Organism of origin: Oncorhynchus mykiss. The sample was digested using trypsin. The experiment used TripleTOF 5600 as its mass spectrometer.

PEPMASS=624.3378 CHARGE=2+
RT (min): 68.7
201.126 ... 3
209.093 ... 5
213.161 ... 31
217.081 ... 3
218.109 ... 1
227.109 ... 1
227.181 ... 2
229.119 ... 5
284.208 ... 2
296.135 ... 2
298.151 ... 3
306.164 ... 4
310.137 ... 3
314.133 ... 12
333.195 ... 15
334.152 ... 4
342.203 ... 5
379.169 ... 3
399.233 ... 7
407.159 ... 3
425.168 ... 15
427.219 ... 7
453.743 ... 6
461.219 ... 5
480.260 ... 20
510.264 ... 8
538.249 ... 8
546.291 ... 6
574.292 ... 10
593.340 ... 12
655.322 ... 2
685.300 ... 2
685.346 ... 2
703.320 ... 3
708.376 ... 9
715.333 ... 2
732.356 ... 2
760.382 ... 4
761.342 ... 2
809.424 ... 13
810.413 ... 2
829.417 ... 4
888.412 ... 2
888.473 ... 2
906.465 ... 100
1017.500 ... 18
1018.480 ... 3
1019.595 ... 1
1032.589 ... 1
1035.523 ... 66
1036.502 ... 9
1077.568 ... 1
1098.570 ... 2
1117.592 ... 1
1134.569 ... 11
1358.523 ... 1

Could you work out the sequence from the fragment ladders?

A precursor at m/z 624.3378 with charge 2+ means a neutral mass of 1246.661 Da.

Here is the y series, read from the C-terminus and starting from water plus a proton (19.018):
y2 333.195: +314.177 = possibly K + W
y3 480.260: +147.065 = F
y4 593.340: +113.080 = L/I
y5 708.376: +115.036 = D
y6 809.424: +101.048 = T
y7 906.465: +97.041 = P
y8 1035.523: +129.058 = E
From the final y ion to the whole peptide (MH+): 212.15 = possibly L/I + V

b series, reading in from the N-terminus, initial value a proton (1.007):
b2 213.161: +212.154 = possibly L/I + V
b3 342.203: +129.042 = E
b? 655.322: +313.119 = residues not identified by this step

So far the sequence reads (212.154 Da)EPTDLF(314.177 Da), with masses in place of the unread parts. Leu and Ile weigh the same, so both are written L.

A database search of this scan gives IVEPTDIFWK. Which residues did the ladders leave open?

212.154: IV, 212.152 by calculation
314.177: WK, 314.174 by calculation
Peptide mass: 1246.660 Da (calculated).

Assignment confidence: almost certain, 99%
What each peak is:
- 201.126: internal-VE-CO
- 213.161: b2+
- 217.081: internal-TD
- 229.119: internal-VE
- 314.133: internal-PTD
- 333.195: y2+
- 342.203: b3+
- 427.219: internal-VEPT
- 453.743: y7++
- 480.260: y3+
- 574.292: internal-PTDIF
- 593.340: y4+
- 655.322: b6+
- 708.376: y5+
- 809.424: y6+
- 888.473: y7-H2O+
- 906.465: y7+
- 1017.500: y8-H2O+
- 1018.480: y8-NH3+
- 1035.523: y8+
- 1134.569: y9+